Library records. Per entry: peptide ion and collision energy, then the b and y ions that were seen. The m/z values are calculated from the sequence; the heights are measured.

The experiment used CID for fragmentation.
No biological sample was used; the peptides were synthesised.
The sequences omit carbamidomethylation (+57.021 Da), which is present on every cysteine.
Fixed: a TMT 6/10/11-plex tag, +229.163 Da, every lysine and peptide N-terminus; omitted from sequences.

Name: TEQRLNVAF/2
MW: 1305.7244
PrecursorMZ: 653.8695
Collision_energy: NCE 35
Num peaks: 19
237.123 21 y2
331.218 72 b1
372.714 113 b4 2+
429.256 31 b5 2+
460.260 371 b2
486.277 330 b6 2+
488.764 31 y8 2+
535.811 412 b7 2+
563.319 41 y5
571.330 999 b8 2+
588.319 93 b3
719.420 51 y6
744.420 31 b4
847.478 422 y7
857.504 21 b5
971.547 31 b6
976.521 103 y8
1070.616 31 b7
1141.653 10 b8

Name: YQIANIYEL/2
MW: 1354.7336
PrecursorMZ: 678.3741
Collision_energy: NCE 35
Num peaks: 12
261.145 67 y2
424.208 289 y3
521.292 44 b2
537.292 67 y4
634.376 111 b3
651.335 178 y5
705.413 133 b4
722.372 44 y6
819.456 222 b5
932.540 999 b6
1095.604 378 b7
1224.646 22 b8

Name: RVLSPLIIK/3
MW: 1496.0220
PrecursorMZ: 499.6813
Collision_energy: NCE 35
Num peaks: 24
193.639 30 b1 2+
243.174 10 b2 2+
245.184 20 y2 2+
299.716 30 b3 2+
301.726 10 y3 2+
343.232 120 b4 2+
376.276 699 y1
386.271 20 b1
391.758 110 b5 2+
406.794 30 y5 2+
448.300 599 b6 2+
485.340 10 b2
489.360 999 y2
504.842 200 b7 2+
561.384 230 b8 2+
598.424 20 b3
602.444 420 y3
685.456 60 b4
715.528 70 y4
812.581 80 y5
895.593 210 b6
899.613 10 y6
1008.677 80 b7
1121.761 10 b8

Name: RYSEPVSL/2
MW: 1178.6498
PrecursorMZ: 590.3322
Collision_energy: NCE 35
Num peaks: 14
219.134 155 y2
383.208 591 b4 2+
386.271 56 b1
415.255 169 y4
431.735 844 b5 2+
481.269 999 b6 2+
524.785 971 b7 2+
544.298 28 y5
549.335 42 b2
636.367 70 b3
765.409 464 b4
862.462 28 b5
961.530 366 b6
1048.562 42 b7

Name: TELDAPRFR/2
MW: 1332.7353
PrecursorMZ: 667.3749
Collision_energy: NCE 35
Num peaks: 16
323.693 10 y5 2+
331.218 10 b1
460.260 70 b2
502.270 20 y8 2+
506.785 30 b7 2+
573.345 40 b3
575.341 40 y4
580.319 40 b8 2+
646.378 999 y5
688.371 759 b4
759.409 50 b5
761.405 30 y6
856.461 10 b6
874.489 40 y7
1012.562 20 b7
1159.631 30 b8

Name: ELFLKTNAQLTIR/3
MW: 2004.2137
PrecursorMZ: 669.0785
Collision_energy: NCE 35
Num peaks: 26
288.203 60 y2
315.700 20 y5 2+
359.213 340 b1
389.251 60 y3
472.297 230 b2
502.335 90 y4
545.357 659 b5 2+
595.881 260 b6 2+
619.365 300 b3
630.393 290 y5
637.393 529 y9 2+
652.903 649 b7 2+
688.421 410 b8 2+
693.935 160 y10 2+
701.430 160 y6
732.449 210 b4
752.450 999 b9 2+
767.469 509 y11 2+
808.992 739 b10 2+
815.473 300 y7
824.011 939 y12 2+
859.516 759 b11 2+
916.521 719 y8
1089.707 20 b5
1273.779 10 y9
1375.835 20 b8